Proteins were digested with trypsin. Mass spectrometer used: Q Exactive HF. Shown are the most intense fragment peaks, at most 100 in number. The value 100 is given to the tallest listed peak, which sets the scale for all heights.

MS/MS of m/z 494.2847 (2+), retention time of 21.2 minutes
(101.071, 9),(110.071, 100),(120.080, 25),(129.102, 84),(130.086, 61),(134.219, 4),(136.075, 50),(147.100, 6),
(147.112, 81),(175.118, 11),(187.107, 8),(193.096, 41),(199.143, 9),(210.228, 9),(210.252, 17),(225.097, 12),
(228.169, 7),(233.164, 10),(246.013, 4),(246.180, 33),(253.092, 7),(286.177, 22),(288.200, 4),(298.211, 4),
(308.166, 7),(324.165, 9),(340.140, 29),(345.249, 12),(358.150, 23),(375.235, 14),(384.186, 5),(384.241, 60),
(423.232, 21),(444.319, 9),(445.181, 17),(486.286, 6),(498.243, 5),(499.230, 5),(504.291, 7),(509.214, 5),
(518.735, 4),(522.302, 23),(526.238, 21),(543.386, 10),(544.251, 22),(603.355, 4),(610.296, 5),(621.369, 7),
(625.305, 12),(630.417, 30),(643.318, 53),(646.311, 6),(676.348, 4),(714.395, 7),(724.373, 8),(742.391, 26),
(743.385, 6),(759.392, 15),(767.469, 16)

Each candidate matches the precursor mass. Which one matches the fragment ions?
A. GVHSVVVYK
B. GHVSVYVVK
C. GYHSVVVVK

Candidate C.

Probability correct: 0.99
Matched peaks: 110.071 (Imm-H) | 129.102 (y1-H2O) | 147.112 (y1) | 130.086 (y1-NH3) | 384.241 (y7++) | 643.318 (b6) | 136.075 (Imm-Y) | 193.096 (a2) | 246.180 (y2) | 630.417 (y6) | 340.140 (b3-H2O) | 742.391 (b7) | 358.150 (b3) | 544.251 (b5) | 286.177 (SVV internal) | 423.232 (HSVV internal) | 526.238 (b5-H2O) | 445.181 (b4) | 767.469 (y7) | 375.235 (y7-H2O++) | 225.097 (HS internal) | 625.305 (b6-H2O) | 345.249 (y3) | 543.386 (y5) | 199.143 (VV internal) | 324.165 (HSV internal) | 444.319 (y4) | 187.107 (SV internal) | 724.373 (b7-H2O) | 714.395 (a7) | 228.169 (y2-H2O) | 298.211 (VVV internal)